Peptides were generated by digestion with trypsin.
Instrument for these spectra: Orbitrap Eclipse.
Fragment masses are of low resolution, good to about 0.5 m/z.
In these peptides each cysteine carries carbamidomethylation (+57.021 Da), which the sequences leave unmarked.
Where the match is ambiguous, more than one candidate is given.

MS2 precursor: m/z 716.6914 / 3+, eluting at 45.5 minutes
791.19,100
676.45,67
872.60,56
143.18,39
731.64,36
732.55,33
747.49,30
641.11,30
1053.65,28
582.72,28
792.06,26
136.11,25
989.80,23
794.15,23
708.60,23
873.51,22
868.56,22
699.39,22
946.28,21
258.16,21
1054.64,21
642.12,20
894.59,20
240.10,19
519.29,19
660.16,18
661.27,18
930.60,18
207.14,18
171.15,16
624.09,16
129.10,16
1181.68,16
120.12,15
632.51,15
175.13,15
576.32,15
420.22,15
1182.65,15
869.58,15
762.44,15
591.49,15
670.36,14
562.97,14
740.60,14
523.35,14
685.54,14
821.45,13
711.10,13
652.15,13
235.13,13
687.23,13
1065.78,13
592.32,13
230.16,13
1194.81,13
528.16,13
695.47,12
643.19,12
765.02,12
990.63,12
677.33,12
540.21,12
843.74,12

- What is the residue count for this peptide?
  It has 20 residues.

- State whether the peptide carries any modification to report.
  Modifications to report: none.

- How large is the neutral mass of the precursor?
  2147.052 Da, which is the difference m/z − 1.00728 multiplied by 3.

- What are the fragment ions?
  y15++ (791.19), y13++ (676.45), y16++ (872.60), a2 (143.18), y7 (731.64), y12++ or b12++ (641.11), y10 (1053.65), Imm-Y (136.11), y18++ (989.80), y8 or b8 (868.56), y17++ (946.28), b3 (258.16), y10 iso1 (1054.64), b2 (171.15), y11 (1181.68), Imm-F (120.12), y1 (175.13), y11++ (591.49), y14++ (740.60), prec-H2O+++ (711.10)

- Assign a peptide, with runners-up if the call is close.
  GLSFYTQAVQGQHATQQAGR
Confidence: confident

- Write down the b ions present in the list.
  b2 and b3.

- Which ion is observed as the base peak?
  It is y15++ at m/z 791.19: the last 15 residues (TQAVQGQHATQQAGR), charge 2+.

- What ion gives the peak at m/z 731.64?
  What appears at m/z 731.64 is y7, namely the last 7 residues (ATQQAGR), charge 1+.

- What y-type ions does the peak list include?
  y1, y7, y10, y11, y13, y14, y15, y16, y17 and y18.